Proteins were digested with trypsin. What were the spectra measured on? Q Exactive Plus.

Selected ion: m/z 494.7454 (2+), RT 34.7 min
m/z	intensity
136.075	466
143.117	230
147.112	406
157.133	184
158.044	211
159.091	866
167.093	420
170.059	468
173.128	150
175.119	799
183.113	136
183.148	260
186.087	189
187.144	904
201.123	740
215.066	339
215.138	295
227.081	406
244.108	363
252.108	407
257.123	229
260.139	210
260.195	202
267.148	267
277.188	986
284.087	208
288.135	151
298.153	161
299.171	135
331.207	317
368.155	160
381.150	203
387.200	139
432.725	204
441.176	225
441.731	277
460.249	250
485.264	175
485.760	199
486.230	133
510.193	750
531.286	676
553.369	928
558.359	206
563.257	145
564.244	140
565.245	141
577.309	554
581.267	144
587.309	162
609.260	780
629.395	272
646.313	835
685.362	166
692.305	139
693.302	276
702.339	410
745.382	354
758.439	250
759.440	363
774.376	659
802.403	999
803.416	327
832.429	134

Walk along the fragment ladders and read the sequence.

The precursor is at m/z 494.7454, its charge is 2+, and its neutral mass is 987.476 Da.

Reading the y ions from the C-terminus, with water plus a proton (19.018) as the start:
y1 175.119: +156.101 = R
y ion 331.207: +156.088 = maybe R, or G + V; order not shown
y ion 460.249: +129.042 = E
y ion 531.286: +71.037 = A
y ion 646.313: +115.027 = D
y ion 745.382: +99.069 = V
y ion 802.403: +57.021 = G
From the last y ion up to MH+: 186.08 = W

These singly charged ions give only part of the sequence: WGVDAE{156.088}R.

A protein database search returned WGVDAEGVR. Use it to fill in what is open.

156.088: GV, 156.090 by calculation
The peptide's calculated mass is 987.477 Da.

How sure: 99%
Ion assignments:
| m/z | ion |
|---|---|
| 175.12 | y1 +R |
| 331.21 | y3 +GV |
| 460.25 | y4 +E |
| 531.29 | y5 +A |
| 646.31 | y6 +D |
| 745.38 | y7 +V |
| 802.40 | y8 +G |
| 244.11 | b2 +WG |
| 486.23 | precursor-NH3++ |
| 159.09 | immonium W |